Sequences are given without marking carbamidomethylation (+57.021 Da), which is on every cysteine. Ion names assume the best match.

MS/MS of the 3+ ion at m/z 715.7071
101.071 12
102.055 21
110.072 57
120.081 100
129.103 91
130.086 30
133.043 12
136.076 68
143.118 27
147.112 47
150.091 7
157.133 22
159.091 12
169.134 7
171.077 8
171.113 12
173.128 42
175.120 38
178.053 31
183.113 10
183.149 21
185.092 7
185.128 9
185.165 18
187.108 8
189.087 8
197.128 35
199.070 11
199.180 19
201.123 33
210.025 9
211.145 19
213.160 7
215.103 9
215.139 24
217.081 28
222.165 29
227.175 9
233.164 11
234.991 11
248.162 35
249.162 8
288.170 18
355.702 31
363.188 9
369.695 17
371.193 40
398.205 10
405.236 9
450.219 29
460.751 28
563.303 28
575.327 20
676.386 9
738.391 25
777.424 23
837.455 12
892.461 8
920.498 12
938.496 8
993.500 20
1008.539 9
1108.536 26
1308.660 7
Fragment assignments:
- y1 +K, 147.112
- y2 +T, 248.162
- y3 +D, 363.188
- y4 +S, 450.219
- y5 +L, 563.303
- y6 +L, 676.386
- y7 +T, 777.424
- y8 +D, 892.461
- y9 +T, 993.500
- y10 +D, 1108.536
- y12 +TV, 1308.660
- b2 +PL, 211.145
- b5 +LHN, 575.327
- b5++, 288.170
- b6 +Y, 738.391
- b6++, 369.695
- b7 +V, 837.455
- b8 +T, 938.496
- y1-H2O, 129.103
- y1-NH3, 130.086
- b8-H2O, 920.498
- b8-H2O++, 460.751
- a2, 183.149
- internal VT-CO, 173.128
- internal VT-H2O, 183.113
- internal VD-CO, 187.108
- internal DT-CO, 189.087
- internal TL-H2O, 197.128
- internal DT-H2O, 199.070
- internal LL-CO, 199.180
- internal VT, 201.123
- internal VD, 215.103
- internal TL, 215.139
- internal DT, 217.081
- internal LL, 227.175
- Imm-H, 110.072
- Imm-Y, 136.076
Proposed peptide: PLLHNYVTVDTDTLLSDTK - 99%
Mods: none; Chemical formula: C95H153N23O33; Calculated monoisotopic mass: 2144.1001 Da; Precursor error: -0.3 ppm; Share of listed intensity explained: 63%

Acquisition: The origin of the sample is Homo sapiens. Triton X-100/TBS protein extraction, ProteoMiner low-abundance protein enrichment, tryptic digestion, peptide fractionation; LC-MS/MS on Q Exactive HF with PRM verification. The sample: material: colon tissue; method: LC-MS/MS, Q Exactive HF. Precursors were fragmented using HCD.